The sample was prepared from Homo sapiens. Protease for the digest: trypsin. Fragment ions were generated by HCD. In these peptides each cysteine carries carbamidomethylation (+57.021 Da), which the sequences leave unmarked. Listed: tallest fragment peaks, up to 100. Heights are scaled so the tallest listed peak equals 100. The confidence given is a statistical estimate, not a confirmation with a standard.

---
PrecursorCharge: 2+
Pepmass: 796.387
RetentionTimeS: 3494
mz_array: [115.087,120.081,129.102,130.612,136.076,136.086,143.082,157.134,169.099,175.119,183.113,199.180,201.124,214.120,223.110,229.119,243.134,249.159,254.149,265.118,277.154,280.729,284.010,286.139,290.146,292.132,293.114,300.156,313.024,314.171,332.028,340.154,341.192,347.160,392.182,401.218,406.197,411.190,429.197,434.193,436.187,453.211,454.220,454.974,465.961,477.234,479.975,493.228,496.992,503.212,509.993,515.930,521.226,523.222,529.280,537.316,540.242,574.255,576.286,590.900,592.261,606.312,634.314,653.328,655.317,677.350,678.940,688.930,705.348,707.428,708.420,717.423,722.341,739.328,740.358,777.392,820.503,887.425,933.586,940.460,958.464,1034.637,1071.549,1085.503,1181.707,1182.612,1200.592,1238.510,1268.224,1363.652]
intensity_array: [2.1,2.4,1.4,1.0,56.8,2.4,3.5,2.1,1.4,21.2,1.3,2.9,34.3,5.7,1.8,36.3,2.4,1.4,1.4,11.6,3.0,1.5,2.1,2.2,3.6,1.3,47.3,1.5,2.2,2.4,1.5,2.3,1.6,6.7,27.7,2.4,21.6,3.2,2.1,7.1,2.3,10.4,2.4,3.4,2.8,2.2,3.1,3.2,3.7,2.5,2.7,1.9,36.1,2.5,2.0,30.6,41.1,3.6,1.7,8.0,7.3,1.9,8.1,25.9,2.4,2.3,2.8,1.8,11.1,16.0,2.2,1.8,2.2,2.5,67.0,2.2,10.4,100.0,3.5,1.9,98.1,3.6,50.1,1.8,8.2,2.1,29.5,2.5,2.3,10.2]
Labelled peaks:
m/z 887.425: y7+
m/z 958.464: y8+
m/z 740.358: y6+
m/z 136.076: immonium Y
m/z 1071.549: y9+
m/z 293.114: internal YE
m/z 540.242: y4+
m/z 229.119: b2+
m/z 521.226: b4+
m/z 201.124: a2+
m/z 1200.592: y10+
m/z 392.182: b3+
m/z 653.328: y5+
m/z 406.197: internal LYE
m/z 175.119: y1+
m/z 265.118: internal YE-CO
m/z 705.348: b6+
m/z 453.211: y3+
m/z 1363.652: y11+
m/z 634.314: b5+
m/z 290.146: y2+
m/z 493.228: a4+
m/z 277.154: internal LY
m/z 503.212: b4-H2O+
m/z 314.171: internal ELA
m/z 243.134: internal EL
m/z 120.081: immonium F
m/z 436.187: y3-NH3+
m/z 677.350: a6+
m/z 722.341: y6-H2O+
m/z 477.234: internal YELA
m/z 606.312: a5+
m/z 940.460: y8-H2O+
m/z 249.159: internal LY-CO
Likeliest peptide: DLYELAFSISYDR
Match confidence: 99%
Also possible: none
Modified residues: none | Calculated mass: 1590.7566 Da | Share of listed intensity explained: 79% | Backbone bonds with an ion: 11 of 12 | From protein: Engulfment and cell motility protein 3 (ELMO3, Q96BJ8) | Location: 622-634 | Stretches of unproven order: D1-L2